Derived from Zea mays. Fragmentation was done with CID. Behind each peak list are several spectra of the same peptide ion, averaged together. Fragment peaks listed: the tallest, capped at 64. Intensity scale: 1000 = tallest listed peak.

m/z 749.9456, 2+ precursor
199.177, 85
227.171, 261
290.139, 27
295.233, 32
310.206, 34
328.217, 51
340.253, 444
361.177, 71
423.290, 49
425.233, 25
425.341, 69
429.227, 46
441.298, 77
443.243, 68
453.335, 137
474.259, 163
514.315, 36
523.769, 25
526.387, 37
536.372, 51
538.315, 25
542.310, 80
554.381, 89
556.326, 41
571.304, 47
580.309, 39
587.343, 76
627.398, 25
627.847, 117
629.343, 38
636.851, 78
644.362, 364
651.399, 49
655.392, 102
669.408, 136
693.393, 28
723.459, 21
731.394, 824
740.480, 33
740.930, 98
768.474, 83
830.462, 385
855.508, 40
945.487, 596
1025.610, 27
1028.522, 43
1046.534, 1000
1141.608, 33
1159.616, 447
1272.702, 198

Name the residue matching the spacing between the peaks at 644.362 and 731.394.
Observed difference: 87.032. Matching residue: serine (S). Residue mass: 87.032.

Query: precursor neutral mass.
A neutral mass of 1497.877 Da follows from (m/z − 1.00728) × 2.

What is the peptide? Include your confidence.
LLLLTDVSGILADR 99%

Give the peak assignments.
* 199.177 = a2+
* 227.171 = b2+
* 290.139 = y2+
* 310.206 = internal-LLT-H2O
* 328.217 = internal-LLT
* 340.253 = b3+
* 361.177 = y3+
* 425.341 = a4+
* 429.227 = internal-LTDV
* 441.298 = internal-LLLT
* 443.243 = internal-LLTD
* 453.335 = b4+
* 474.259 = y4+
* 523.769 = y10++
* 526.387 = a5+
* 536.372 = b5-H2O+
* 554.381 = b5+
* 571.304 = y11-H2O++
* 580.309 = y11++
* 587.343 = y5+
* 627.847 = y12-H2O++
* 636.851 = y12++
* 644.362 = y6+
* 651.399 = b6-H2O+
* 669.408 = b6+
* 693.393 = y13++
* 731.394 = y7+
* 740.480 = a7+
* 740.930 = precursor-H2O++
* 768.474 = b7+
* 830.462 = y8+
* 855.508 = b8+
* 945.487 = y9+
* 1025.610 = b10+
* 1028.522 = y10-H2O+
* 1046.534 = y10+
* 1141.608 = y11-H2O+
* 1159.616 = y11+
* 1272.702 = y12+

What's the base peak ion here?
Ion: y10+. m/z: 1046.534. Corresponds to the last 10 residues (TDVSGILADR), charge 1+.